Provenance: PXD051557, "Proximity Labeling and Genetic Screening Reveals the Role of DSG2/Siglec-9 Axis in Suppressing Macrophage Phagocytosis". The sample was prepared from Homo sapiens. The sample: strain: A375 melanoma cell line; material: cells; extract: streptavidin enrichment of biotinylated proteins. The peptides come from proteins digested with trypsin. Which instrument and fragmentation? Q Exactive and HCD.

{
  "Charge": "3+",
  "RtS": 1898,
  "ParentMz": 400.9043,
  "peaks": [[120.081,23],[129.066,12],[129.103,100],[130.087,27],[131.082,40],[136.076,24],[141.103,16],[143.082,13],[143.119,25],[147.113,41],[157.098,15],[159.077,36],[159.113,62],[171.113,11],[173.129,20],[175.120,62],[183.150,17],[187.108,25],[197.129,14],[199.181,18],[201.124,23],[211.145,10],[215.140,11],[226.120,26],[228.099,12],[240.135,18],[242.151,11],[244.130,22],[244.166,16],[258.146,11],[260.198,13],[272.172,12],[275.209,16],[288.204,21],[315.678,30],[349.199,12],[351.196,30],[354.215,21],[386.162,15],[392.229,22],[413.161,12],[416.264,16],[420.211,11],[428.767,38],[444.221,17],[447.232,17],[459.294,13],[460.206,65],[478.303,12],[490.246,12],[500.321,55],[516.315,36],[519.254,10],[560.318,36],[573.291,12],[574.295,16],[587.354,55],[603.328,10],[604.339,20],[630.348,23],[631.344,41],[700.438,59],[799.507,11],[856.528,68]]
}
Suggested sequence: ASSVGVLSPQKK
Confidence in the match: secure, 99%
Mods: none
Elemental formula: C52H93N15O17
Theoretical neutral mass: 1199.6874 Da
Error: +3.1 ppm
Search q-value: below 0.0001
Protein match: HMG domain-containing protein 4 (HMGXB4, Q9UGU5)
Position in protein: 490-501
Residues the ladder does not order: A1-S2, P9-Q10
Matched peaks: 129.103 -> y1-H2O | 856.528 -> y8 | 700.438 -> y6 | 500.321 -> y4 | 587.354 -> y5 | 147.113 -> y1 | 131.082 -> a2 | 428.767 -> y8²⁺ | 159.077 -> b2 | 130.087 -> y1-NH3 | 226.120 -> internal SVG-H2O | 244.130 -> internal SVG | 354.215 -> internal PQK | 275.209 -> y2 | 478.303 -> y9²⁺ | 228.099 -> b3-H2O | 242.151 -> y4-NH3²⁺ | 799.507 -> y7